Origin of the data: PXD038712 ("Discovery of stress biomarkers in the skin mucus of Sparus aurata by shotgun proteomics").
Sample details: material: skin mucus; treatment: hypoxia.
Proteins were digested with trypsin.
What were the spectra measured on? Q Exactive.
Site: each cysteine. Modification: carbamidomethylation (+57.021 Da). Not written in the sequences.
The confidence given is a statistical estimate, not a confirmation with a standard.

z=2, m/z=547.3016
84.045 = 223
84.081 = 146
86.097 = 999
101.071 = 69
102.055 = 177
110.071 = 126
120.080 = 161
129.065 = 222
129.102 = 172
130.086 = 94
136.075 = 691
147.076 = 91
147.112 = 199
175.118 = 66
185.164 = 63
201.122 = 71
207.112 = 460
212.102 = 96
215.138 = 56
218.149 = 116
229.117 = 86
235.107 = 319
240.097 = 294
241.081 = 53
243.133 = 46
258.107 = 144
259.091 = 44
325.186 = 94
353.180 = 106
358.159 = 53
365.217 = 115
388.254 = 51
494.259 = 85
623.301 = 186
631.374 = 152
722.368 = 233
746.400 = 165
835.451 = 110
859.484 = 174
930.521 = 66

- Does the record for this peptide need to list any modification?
  No.

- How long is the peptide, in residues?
  A total of 10 residues.

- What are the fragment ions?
  * 147.112 = y1+
* 388.254 = y3+
* 631.374 = y6+
* 746.400 = y7+
* 859.484 = y8+
* 930.521 = y9+
* 235.107 = b2+
* 129.102 = y1-H2O+
* 130.086 = y1-NH3+
* 207.112 = a2+
* 201.122 = int(LD-CO)
* 229.117 = int(LD)
* 84.045 = imm Q-NH3
* 84.081 = imm K-NH3
* 86.097 = imm L/I
* 101.071 = imm Q
* 136.075 = imm Y

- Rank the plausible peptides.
  YALDSGVQLK
Conf.: 0.90
Likely interfering peptide: EQIVEEFAK, 2+, precursor 546.78. Ions: y2+ 218.149, b2+ 258.107, y3+ 365.217, y4+ 494.259, y5+ 623.301, y6+ 722.368, y7+ 835.451